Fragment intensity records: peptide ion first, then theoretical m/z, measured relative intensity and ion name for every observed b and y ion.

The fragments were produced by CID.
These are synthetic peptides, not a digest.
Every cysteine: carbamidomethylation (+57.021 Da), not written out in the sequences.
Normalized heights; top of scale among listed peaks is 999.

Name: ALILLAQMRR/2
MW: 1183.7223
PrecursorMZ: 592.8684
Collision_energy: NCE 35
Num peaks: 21
175.119 245 y1
185.128 156 b2
298.213 679 b3
331.182 88 y5++
331.220 88 y2
387.724 116 y6++
411.297 474 b4
444.266 334 y7++
462.261 377 y3
500.808 277 y8++
524.381 253 b5
557.350 344 y9++
595.418 23 b6
661.356 254 y5
723.476 74 b7
774.440 264 y6
854.517 66 b8
887.524 139 y7
1000.608 33 y8
1010.618 999 b9
1113.693 2 y9

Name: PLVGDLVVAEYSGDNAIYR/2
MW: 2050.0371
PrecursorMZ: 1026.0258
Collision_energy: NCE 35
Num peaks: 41
310.213 17 b3
338.182 59 y2
367.234 34 b4
451.266 69 y3
482.261 169 b5
522.303 87 y4
594.270 15 y10++
595.345 180 b6
629.789 19 y11++
636.346 273 y5
679.323 20 y12++
694.413 320 b7
728.857 24 y13++
751.373 85 y6
785.399 42 y14++
793.482 364 b8
808.395 396 y7
864.519 238 b9
871.423 28 y16++
895.427 512 y8
920.957 69 y17++
977.499 52 y18++
993.562 645 b10
1058.490 550 y9
1156.625 204 b11
1187.533 513 y10
1243.657 187 b12
1258.570 999 y11
1300.678 44 b13
1357.638 909 y12
1415.705 135 b14
1456.707 293 y13
1529.748 30 b15
1569.791 131 y14
1600.785 53 b16
1684.818 25 y15
1713.869 85 b17
1741.839 106 y16
1840.908 21 y17
1876.933 59 b18
1953.992 3 y18

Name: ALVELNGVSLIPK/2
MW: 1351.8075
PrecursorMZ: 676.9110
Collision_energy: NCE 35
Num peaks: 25
244.166 689 y2
284.197 51 b3
357.231 257 y7++
357.250 257 y3
413.239 83 b4
414.253 14 y8++
470.334 88 y4
526.324 131 b5
535.316 10 y10++
557.366 451 y5
584.850 226 y11++
640.366 100 b6
641.392 34 y12++
656.434 55 y6
697.388 23 b7
713.456 225 y7
796.456 206 b8
827.499 400 y8
883.488 55 b9
940.583 199 y9
996.572 174 b10
1069.625 196 y10
1109.656 999 b11
1168.694 62 y11
1206.709 12 b12

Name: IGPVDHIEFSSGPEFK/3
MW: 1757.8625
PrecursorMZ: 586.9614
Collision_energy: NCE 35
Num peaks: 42
171.113 11 b2
260.642 5 y4++
268.166 1 b3
289.153 2 y5++
294.181 49 y2
310.164 4 b6++
332.669 13 y6++
367.234 25 b4
376.185 17 y7++
423.224 3 y3
431.227 81 b8++
449.719 50 y8++
482.261 16 b5
504.761 57 b9++
514.240 4 y9++
520.277 57 y4
548.277 37 b10++
570.782 29 y10++
577.298 93 y5
591.793 1 b11++
619.320 40 b6
620.304 30 b12++
639.312 38 y11++
664.330 141 y6
668.830 1 b13++
696.825 83 y12++
732.404 24 b7
733.352 89 b14++
746.359 41 y13++
751.362 111 y7
794.886 835 y14++
806.886 8 b15++
823.396 999 y15++
861.446 51 b8
898.430 106 y8
1008.515 15 b9
1027.473 37 y9
1095.547 7 b10
1140.557 4 y10
1182.579 2 b11
1239.600 4 b12
1277.616 2 y11

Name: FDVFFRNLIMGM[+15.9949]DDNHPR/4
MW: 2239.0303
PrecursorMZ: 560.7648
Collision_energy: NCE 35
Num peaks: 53
175.096 14 y4+++
175.119 14 y1
205.119 2 y3++
213.438 4 y5+++
251.781 2 y6+++
262.140 19 y4++
263.103 139 b2
272.172 40 y2
300.792 7 y7+++
319.654 7 y5++
319.800 7 y8+++
362.171 69 b3
363.480 83 y9+++
377.167 3 y6++
401.174 38 y10+++
406.708 12 b6++
409.231 9 y3
450.685 18 y7++
476.883 13 y12+++
479.196 230 y8++
509.239 28 b4
520.272 227 b8++
523.274 37 y4
528.917 82 y13+++
544.716 999 y9++
576.814 112 b9++
577.940 327 y14+++
601.258 375 y10++
626.963 529 y15+++
638.300 26 y5
642.334 50 b10++
656.308 13 b5
656.963 8 b16+++
657.800 31 y11++
659.986 678 y16+++
670.845 13 b11++
689.313 5 b17+++
714.822 17 y12++
744.362 4 b12++
753.327 13 y6
812.409 30 b6
859.389 7 b14++
900.363 1 y7
916.411 1 b15++
926.452 19 b7
957.384 4 y8
989.475 3 y16++
1033.467 1 b17++
1039.536 57 b8
1088.425 1 y9
1152.620 23 b9
1201.509 1 y10
1283.661 2 b10

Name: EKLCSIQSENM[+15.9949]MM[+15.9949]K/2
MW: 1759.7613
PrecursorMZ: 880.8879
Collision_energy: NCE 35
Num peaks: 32
258.145 32 b2
294.148 55 y2
371.229 231 b3
425.189 145 y3
430.221 25 b7++
531.260 176 b4
572.224 132 y4
572.246 132 y9++
595.280 29 b10++
615.762 21 y10++
618.292 101 b5
686.267 529 y5
695.777 278 y11++
731.376 327 b6
734.317 80 b12++
752.319 321 y12++
807.835 647 b13++
815.310 266 y6
816.367 999 y13++
859.434 485 b7
902.342 974 y7
946.466 138 b8
1030.400 784 y8
1075.509 285 b9
1143.484 288 y9
1189.552 110 b10
1230.516 663 y10
1336.587 100 b11
1390.547 505 y11
1467.628 88 b12
1503.631 297 y12
1614.663 36 b13

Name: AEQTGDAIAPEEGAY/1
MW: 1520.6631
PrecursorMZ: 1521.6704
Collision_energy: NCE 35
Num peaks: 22
430.193 2 b4
439.182 10 y4
487.215 4 b5
568.225 17 y5
602.242 20 b6
665.278 999 y6
673.279 39 b7
736.315 927 y7
786.363 150 b8
849.399 85 y8
857.400 723 b9
920.436 98 y9
954.453 16 b10
1035.463 14 y10
1083.495 85 b11
1092.484 66 y11
1193.532 74 y12
1212.538 230 b12
1269.559 108 b13
1321.591 90 y13
1340.596 695 b14
1450.633 4 y14

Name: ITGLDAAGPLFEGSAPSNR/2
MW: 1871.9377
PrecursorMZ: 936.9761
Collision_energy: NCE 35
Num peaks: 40
272.160 7 b3
289.162 1 y2
376.194 21 y3
385.245 48 b4
473.247 559 y4
500.271 73 b5
539.270 47 y10++
544.284 171 y5
571.309 60 b6
587.796 27 y11++
616.307 16 y12++
631.316 59 y6
642.346 197 b7
687.344 29 y14++
688.337 294 y7
699.367 136 b8
744.857 45 y15++
796.420 71 b9
801.400 67 y16++
817.380 346 y8
829.910 113 y17++
880.434 95 y18++
909.504 216 b10
964.448 237 y9
1056.572 131 b11
1077.532 12 y10
1174.585 685 y11
1185.615 150 b12
1231.607 999 y12
1242.636 39 b13
1302.644 355 y13
1329.668 83 b14
1373.681 165 y14
1400.706 349 b15
1488.708 113 y15
1497.758 10 b16
1584.790 15 b17
1601.792 10 y16
1658.813 9 y17
1698.833 30 b18